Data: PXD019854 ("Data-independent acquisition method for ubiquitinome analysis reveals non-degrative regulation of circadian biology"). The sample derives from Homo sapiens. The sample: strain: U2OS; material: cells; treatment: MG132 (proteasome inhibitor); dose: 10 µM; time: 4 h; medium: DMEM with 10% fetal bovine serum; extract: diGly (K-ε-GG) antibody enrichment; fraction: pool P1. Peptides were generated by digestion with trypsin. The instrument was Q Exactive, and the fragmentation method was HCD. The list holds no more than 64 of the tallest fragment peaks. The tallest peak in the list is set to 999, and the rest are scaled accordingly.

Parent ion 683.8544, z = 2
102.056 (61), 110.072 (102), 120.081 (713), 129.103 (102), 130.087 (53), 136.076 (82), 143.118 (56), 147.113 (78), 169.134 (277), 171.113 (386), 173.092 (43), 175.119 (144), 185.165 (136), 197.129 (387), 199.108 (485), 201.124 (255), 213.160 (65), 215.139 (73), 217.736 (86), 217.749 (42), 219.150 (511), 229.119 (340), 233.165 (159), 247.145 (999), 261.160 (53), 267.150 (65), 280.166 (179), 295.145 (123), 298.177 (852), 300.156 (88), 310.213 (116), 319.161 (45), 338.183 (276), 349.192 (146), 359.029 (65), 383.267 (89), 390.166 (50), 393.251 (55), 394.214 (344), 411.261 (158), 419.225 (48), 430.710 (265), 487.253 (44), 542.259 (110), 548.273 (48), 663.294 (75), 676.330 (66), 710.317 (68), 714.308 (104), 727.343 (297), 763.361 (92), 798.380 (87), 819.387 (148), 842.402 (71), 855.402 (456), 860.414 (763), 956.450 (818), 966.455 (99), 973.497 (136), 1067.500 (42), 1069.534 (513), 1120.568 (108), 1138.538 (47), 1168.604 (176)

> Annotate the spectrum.
y1 +K = 147.11, y3 +GD = 319.16, y5 +K[GG]D = 676.33, y6 +S = 763.36, y7 +P = 860.41, y7 2+ = 430.71, y8 +L = 973.50, y8 2+ = 487.25, y9 +F = 1120.57, b2 +VF = 247.15, b3 +F = 394.21, y1-H2O = 129.10, y1-NH3 = 130.09, y7-H2O = 842.40, a2 = 219.15, internal LPS-H2O = 280.17, internal LPS = 298.18, internal PSK[GG]D = 542.26, internal PSK[GG]DGD = 714.31, imm(F) = 120.08

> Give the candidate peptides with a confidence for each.
VFFLPSK[GG]DGDK
Posterior probability: 99%
Competing matches: none

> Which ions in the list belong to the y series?
y1, y3, y5, y6, y7, y8 and y9.

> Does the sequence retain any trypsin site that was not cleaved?
Zero missed sites.